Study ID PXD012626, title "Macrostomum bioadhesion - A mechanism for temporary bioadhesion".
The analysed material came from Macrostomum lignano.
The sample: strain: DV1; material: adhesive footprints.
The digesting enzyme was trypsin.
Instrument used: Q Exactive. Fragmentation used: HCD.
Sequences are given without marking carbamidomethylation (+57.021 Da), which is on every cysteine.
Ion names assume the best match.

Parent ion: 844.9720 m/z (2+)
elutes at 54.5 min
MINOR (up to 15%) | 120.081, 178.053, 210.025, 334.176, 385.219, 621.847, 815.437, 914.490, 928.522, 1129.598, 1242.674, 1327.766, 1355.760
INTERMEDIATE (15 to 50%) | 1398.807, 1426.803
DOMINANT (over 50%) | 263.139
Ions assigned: 263.139 [y2]; 334.176 [y3]; 385.219 [b3]; 815.437 [b7]; 928.522 [b8]; 1129.598 [b10]; 1242.674 [b11]; 621.847 [b11^2+]; 1355.760 [b12]; 1426.803 [b13]; 1327.766 [a12]; 1398.807 [a13]; 120.081 [imm F]
Sequence: RLDFSPVLSNLLAPF (99%)
PTMs: none
Formula: C80H125N19O21
Theoretical neutral mass: 1687.9297 Da
Intensity explained: 90%
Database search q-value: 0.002
Precursor neutral mass: 1687.929 Da
Termini: one end was not made by the enzyme